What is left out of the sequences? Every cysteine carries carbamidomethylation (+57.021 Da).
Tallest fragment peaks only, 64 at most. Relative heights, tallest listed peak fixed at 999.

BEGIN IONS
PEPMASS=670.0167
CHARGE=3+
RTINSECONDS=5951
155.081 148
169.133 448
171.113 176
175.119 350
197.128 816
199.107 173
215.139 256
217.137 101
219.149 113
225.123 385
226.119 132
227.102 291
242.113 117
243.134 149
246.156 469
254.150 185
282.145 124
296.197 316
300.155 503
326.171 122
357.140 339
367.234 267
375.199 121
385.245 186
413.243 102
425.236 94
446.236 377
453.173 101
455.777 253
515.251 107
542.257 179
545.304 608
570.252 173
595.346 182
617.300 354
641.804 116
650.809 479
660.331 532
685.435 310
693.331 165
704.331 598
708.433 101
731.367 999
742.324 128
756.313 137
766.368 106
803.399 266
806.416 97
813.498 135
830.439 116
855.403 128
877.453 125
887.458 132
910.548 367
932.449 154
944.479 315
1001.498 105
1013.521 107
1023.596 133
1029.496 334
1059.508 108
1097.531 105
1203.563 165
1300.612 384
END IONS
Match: ELGIPVVPGSDGGVADVAEAR - 99%
Elemental formula: C86H142N24O31
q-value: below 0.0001
From protein: Biotin carboxylase (accC, Q5LUP3)
Protein positions: 125-145
Organism: Ruegeria pomeroyi
Residues the ladder does not order: E1-L2, P5-V7, G9-S10
Ion assignments: 175.119 y(1), 246.156 y(2), 375.199 y(3), 446.236 y(4), 545.304 y(5), 660.331 y(6), 731.367 y(7), 830.439 y(8), 887.458 y(9), 944.479 y(10), 1059.508 y(11), 1203.563 y(13), 1300.612 y(14), 650.809 y(14)++, 243.134 b(2), 300.155 b(3), 413.243 b(4), 708.433 b(7), 641.804 y(14)-H2O++, 225.123 b(2)-H2O, 282.145 b(3)-H2O, 215.139 a(2), 385.245 a(4), 155.081 internal PG, 169.133 internal PV-CO, 171.113 internal LG, 197.128 internal PV, 242.113 internal PGS, 254.150 internal VPG, 296.197 internal PVV, 357.140 internal PGSD, 367.234 internal GIPV

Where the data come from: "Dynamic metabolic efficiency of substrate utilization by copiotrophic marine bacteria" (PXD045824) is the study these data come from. The study covers Alteromonas macleodii and Ruegeria pomeroyi DSS-3. The sample: strain: DSS-3; material: cells; medium: glucose + acetate. Proteolysis was carried out with trypsin. Spectra were acquired on Orbitrap Fusion.